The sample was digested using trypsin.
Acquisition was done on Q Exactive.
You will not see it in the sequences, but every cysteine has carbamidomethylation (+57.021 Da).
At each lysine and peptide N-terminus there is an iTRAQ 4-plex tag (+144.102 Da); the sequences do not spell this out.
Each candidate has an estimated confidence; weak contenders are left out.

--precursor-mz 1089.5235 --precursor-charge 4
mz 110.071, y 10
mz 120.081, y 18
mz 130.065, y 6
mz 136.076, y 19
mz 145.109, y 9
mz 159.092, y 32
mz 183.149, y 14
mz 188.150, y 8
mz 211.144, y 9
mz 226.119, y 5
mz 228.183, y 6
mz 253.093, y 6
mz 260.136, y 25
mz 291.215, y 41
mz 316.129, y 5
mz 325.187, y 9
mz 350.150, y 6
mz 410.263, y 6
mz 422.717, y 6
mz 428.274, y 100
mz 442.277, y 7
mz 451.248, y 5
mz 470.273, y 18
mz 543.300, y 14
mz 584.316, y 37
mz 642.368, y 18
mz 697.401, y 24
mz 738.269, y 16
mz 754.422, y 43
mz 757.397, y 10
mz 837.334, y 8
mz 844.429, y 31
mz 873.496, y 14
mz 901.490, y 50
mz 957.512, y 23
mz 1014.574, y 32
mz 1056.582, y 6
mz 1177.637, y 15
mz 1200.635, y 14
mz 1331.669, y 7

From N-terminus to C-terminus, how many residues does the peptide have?
37 residues.

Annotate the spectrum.
291.215 is y1 +K; 428.274 is y2 +H; 543.300 is y3 +D; 642.368 is y4 +V; 757.397 is y5 +D; 844.429 is y6 +S; 422.717 is y6(2+); 957.512 is y7 +I; 1056.582 is y8 +V; 1200.635 is y10 +GS; 1331.669 is y11 +M; 260.136 is b1 +D; 470.273 is b3 +PI; 584.316 is b4 +N; 697.401 is b5 +L; 754.422 is b6 +G; 901.490 is b7 +F; 1014.574 is b8 +L; 1177.637 is b9 +Y; 410.263 is y2-H2O; 442.277 is a3; 873.496 is a7; 183.149 is int(PI-CO); 211.144 is int(PI); 253.093 is int(HD); 316.129 is int(WE); 325.187 is int(PIN); 350.150 is int(YW); 110.071 is imm. H; 120.081 is imm. F; 136.076 is imm. Y; 159.092 is imm. W; 145.109 is cleaved tag

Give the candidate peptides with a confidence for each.
DPINLGFLYWEEPDDTGHDVGPDSPLMGSVISDVDHK
Reliability: secure, 99%

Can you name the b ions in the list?
b1, b3, b4, b5, b6, b7, b8 and b9.

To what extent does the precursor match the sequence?
The theoretical m/z is 1089.5228, which gives an error of +0.7 ppm.

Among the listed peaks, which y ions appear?
y1, y2, y3, y4, y5, y6, y7, y8, y10 and y11.

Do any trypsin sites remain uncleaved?
It has none.